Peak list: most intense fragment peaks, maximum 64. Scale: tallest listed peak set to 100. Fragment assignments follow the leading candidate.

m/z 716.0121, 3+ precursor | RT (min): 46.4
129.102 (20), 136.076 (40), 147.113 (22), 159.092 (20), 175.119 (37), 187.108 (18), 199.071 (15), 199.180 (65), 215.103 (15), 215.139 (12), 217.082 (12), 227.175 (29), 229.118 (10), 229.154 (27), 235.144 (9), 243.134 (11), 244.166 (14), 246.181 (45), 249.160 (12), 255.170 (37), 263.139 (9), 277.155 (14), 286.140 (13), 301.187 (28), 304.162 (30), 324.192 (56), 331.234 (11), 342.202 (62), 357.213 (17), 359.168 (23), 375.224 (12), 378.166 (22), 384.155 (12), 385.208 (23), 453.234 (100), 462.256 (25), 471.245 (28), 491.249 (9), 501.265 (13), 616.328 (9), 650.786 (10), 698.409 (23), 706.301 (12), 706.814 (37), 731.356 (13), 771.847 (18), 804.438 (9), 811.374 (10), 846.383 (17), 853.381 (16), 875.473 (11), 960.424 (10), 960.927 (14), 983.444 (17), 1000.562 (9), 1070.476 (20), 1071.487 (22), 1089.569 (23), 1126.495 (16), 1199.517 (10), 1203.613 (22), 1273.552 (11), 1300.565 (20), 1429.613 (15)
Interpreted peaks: 147.113 y1 +K, 244.166 y2 +P, 301.187 y3 +G, 616.328 y6 +SVE, 731.356 y7 +D, 846.383 y8 +D, 983.444 y9 +H, 1070.476 y10 +S, 1199.517 y11 +E, 1300.565 y12 +T, 650.786 y12(2+), 1429.613 y13 +E, 771.847 y14(2+) +L, 853.381 y15(2+) +Y, 960.424 y17(2+) +DV, 227.175 b2 +LL, 342.202 b3 +D, 129.102 y1-H2O, 706.301 y13-H2O(2+), 324.192 b3-H2O, 199.180 a2, 286.140 internal VEG, 378.166 internal DVY, 491.249 internal LDVY, 136.076 Imm-Y, 960.927 y17(2+) M+1, 1071.487 y10 M+1
Call: LLDVYLETESHDDSVEGPK (prob. 99%)
Modifications: none; Formula: C93H144N22O36; Theoretical neutral mass: 2145.0114 Da; Cleavages seen: 15 of 18; Source protein: THO complex subunit 5 (THOC5, Q13769); Residues the ladder does not order: S14-E16

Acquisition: Sample source (organism): Homo sapiens. Sample details: clinical group: histologically normal; time: adult; material: monocytes; extract: basic reversed-phase peptide fractionation; method: basic reversed-phase fractionation, LTQ Orbitrap Elite; fraction: 08. Fragmentation method: HCD.